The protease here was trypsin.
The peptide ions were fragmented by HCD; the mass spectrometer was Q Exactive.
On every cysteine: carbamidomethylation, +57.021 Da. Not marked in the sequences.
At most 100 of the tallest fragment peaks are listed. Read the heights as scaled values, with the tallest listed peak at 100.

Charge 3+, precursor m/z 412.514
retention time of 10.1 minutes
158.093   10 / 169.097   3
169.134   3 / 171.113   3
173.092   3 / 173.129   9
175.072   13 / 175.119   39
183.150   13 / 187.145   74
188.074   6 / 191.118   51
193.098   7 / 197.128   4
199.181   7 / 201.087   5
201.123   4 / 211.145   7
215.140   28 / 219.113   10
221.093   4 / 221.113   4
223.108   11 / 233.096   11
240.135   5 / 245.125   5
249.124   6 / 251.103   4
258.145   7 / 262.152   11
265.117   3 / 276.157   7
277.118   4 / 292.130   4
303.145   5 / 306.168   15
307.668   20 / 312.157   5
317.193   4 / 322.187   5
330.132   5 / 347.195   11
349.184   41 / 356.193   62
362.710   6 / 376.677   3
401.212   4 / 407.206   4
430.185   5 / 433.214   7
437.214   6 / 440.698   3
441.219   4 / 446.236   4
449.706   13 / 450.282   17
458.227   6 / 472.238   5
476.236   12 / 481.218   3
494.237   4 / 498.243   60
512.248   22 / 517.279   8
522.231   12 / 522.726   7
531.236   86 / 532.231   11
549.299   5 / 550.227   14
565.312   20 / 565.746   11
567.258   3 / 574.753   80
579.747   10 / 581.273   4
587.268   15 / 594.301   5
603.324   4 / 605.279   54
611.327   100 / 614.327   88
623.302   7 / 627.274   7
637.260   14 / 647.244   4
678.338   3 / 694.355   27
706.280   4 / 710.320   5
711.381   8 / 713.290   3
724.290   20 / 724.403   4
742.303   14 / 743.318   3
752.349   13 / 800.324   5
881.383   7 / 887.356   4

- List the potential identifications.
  {"SSYRDDYSSR": "high"}

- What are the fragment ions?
  158.093  y1-NH3
175.072  b2
175.119  y1
245.125  y2-NH3
262.152  y2
349.184  y3
407.206  internal SYR
440.698  y7-H2O++
449.706  y7++
494.237  b4
512.248  y4
522.231  y8-H2O++
522.726  y8-NH3++
531.236  y8++
550.227  internal YRDD
565.746  y9-H2O++
574.753  y9++
627.274  y5
706.280  b6-H2O
724.290  b6
742.303  y6
881.383  y7-NH3
887.356  b7

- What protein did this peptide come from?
  Heterogeneous nuclear ribonucleoprotein R-like isoform X1 (LOC104213308, A0A1U7VGV6, Nicotiana sylvestris), residues 602 to 611.

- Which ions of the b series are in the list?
  b2, b4, b6 and b7.

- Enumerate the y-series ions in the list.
  y1, y2, y3, y4, y5, y6, y7, y8 and y9.